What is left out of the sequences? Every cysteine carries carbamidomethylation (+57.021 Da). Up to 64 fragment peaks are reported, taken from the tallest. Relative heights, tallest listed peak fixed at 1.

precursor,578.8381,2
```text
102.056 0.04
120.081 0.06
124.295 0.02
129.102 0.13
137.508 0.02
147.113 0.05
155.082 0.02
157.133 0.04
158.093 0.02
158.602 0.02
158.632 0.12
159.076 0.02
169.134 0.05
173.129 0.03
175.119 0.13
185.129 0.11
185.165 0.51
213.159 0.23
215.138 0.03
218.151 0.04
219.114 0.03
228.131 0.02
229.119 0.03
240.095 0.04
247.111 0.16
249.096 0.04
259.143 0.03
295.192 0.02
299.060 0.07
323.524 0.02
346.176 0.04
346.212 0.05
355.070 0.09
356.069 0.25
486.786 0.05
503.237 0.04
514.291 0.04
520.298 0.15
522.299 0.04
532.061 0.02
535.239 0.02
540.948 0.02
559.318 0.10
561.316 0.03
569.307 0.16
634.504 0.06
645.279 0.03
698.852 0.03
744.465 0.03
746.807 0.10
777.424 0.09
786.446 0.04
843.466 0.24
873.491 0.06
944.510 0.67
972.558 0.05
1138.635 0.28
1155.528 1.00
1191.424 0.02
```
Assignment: VLTGNLNVQAK (0.99)
Chemical formula: C50H89N15O16; Bond coverage: 7 of 10; Taxon: Homo sapiens; Measured neutral mass: 1155.662 Da
Ions assigned:
129.102: y1-H2O
147.113: y1
185.165: a2
213.159: b2
218.151: y2
346.212: y3
520.298: y10-H2O(2+)
559.318: y5
786.446: y7
843.466: y8
944.510: y9

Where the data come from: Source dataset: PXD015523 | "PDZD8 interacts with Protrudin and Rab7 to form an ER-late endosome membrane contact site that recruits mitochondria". Biological source: Homo sapiens. Experimental condition: strain: HCT116; material: cells; treatment: DSP crosslinking; extract: immunoprecipitation, on-bead tryptic digest. For digestion, trypsin was used. The instrument in this experiment was Q Exactive Plus. Processing: isotope clusters collapsed and converted to charge 1; other peaks left as measured.